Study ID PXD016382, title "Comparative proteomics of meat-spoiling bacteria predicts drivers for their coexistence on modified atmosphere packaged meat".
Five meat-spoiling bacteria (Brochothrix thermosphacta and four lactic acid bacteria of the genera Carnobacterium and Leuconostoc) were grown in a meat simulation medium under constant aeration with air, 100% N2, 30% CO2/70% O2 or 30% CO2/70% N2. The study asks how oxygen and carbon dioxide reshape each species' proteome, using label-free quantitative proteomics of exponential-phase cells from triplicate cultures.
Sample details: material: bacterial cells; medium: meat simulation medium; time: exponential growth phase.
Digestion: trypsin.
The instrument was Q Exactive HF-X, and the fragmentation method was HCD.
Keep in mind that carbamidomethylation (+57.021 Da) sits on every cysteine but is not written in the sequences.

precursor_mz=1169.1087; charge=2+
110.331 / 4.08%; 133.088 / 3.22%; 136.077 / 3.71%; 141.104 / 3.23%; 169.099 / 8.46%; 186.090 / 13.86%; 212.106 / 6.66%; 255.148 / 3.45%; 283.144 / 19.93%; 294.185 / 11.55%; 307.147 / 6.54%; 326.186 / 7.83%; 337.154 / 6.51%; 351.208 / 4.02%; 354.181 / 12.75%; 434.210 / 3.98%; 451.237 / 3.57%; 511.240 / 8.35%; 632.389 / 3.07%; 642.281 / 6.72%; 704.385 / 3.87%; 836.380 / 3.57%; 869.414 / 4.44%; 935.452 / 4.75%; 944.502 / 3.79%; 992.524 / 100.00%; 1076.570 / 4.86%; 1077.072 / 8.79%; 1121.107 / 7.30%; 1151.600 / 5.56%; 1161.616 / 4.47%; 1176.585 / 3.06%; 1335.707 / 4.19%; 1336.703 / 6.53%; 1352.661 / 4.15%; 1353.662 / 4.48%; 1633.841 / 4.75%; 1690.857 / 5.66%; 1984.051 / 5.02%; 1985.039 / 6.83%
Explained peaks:
* 307.147 = y2 +CK
* 511.240 = y4 +GF
* 642.281 = y5 +M
* 869.414 = y7 +NI
* 1352.661 = y12
* 1633.841 = y15 +PAL
* 1690.857 = y16 +G
* 1984.051 = y19 +PPV
* 992.524 = y19(2+)
* 1076.570 = y21(2+) +PA
* 186.090 = b2 +AN
* 283.144 = b3 +P
* 354.181 = b4 +A
* 451.237 = b5 +P
* 704.385 = b8 +PVG
* 337.154 = b4-NH3
* 434.210 = b5-NH3
* 255.148 = a3
* 326.186 = a4
* 141.104 = int(PA-CO)
* 169.099 = int(PA)
* 212.106 = int(NP)
* 294.185 = int(PPV)
* 351.208 = int(PPVG)
* 1077.072 = y21(2+) iso1
* 1353.662 = y12 iso1
* 1985.039 = y19 iso1
Candidate: ANPAPPVGPALGQAQVNIMGFCK (0.99)
Modified residues: only the fixed ones; Chemical formula: C103H165N29O29S2; Calculated mass: 2336.1769 Da; Precursor error: +11.1 ppm; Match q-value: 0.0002